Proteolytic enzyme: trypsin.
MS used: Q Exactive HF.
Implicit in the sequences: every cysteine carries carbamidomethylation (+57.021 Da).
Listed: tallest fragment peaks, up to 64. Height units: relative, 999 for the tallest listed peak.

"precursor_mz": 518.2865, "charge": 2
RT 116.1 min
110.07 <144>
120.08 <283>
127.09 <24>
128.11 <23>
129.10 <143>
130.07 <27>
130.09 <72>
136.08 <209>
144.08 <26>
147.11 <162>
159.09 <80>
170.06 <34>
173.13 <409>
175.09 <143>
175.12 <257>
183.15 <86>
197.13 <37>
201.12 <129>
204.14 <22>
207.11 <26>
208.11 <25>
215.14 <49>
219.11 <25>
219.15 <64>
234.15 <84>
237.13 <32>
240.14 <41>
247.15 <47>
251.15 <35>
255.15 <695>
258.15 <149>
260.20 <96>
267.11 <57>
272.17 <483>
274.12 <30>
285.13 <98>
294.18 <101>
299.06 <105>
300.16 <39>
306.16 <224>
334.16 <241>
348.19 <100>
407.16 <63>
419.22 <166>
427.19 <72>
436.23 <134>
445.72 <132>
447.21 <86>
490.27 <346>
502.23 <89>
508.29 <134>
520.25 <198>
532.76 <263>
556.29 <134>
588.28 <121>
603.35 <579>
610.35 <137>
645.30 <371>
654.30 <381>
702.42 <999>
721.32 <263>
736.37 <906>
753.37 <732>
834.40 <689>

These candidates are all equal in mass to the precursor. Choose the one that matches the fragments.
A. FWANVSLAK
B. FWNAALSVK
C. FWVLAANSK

Option C, FWVLAANSK. Matched b and y ions per candidate: 3 for A, 3 for B and 8 for C.

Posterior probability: 0.99
Assignments: imm F 120.08, y1-H2O+ 129.10, y1-NH3+ 130.09, y1+ 147.11, imm W 159.09, y2+ 234.15, a2+ 306.16, b2+ 334.16, y3+ 348.19, y4+ 419.22, y5+ 490.27, y6+ 603.35, y7+ 702.42